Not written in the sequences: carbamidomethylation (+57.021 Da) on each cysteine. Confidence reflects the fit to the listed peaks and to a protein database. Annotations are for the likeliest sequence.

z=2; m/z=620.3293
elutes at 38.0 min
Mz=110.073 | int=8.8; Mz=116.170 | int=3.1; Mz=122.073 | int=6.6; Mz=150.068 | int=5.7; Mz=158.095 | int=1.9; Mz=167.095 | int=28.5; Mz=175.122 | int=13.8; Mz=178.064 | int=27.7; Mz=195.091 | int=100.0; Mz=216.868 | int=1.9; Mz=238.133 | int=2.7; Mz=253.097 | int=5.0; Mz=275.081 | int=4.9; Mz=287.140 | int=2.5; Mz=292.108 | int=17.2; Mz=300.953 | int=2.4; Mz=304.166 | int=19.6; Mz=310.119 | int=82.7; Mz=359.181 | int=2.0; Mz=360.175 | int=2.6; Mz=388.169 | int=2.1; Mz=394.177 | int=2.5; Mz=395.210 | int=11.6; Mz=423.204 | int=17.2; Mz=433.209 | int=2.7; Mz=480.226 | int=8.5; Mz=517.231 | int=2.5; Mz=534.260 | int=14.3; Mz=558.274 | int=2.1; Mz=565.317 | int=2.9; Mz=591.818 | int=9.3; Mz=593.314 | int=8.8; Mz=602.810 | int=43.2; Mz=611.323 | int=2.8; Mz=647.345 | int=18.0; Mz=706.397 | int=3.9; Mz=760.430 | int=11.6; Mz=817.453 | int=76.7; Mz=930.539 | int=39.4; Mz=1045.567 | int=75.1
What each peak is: b2 at 195.09, b3 at 310.12, y7 at 817.45, y9 at 1045.57, y8 at 930.54, a2 at 167.10, y2 at 304.17, y5 at 647.35, b3-H2O at 292.11, b4 at 423.20, y4 at 534.26, y1 at 175.12, a4 at 395.21, y6 at 760.43, y10²⁺ at 591.82, imm(H) at 110.07, b6 at 593.31, b5 at 480.23, int. HD at 253.10, b7 at 706.40, a6 at 565.32, prec-H2O²⁺ at 611.32, y3 at 433.21, y2-NH3 at 287.14, y4-NH3 at 517.23, y1-NH3 at 158.10
Peptide call: GHDIGLITEER, 99%
Molecular formula: C52H86N16O19
Error: +14.9 ppm
Explained intensity: 84%
Backbone bonds with an ion: 10 of 10
From protein: tRNA uridine 5-carboxymethylaminomethyl modification enzyme MnmG (trmF, A0A1D2KGJ1)
Position in protein: 453-463

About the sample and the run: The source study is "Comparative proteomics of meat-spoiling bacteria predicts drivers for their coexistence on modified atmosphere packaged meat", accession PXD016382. The sample: material: bacterial cells; medium: meat simulation medium; time: exponential growth phase. The peptides come from proteins digested with trypsin. Instrument used: Q Exactive HF-X. Fragmentation used: HCD.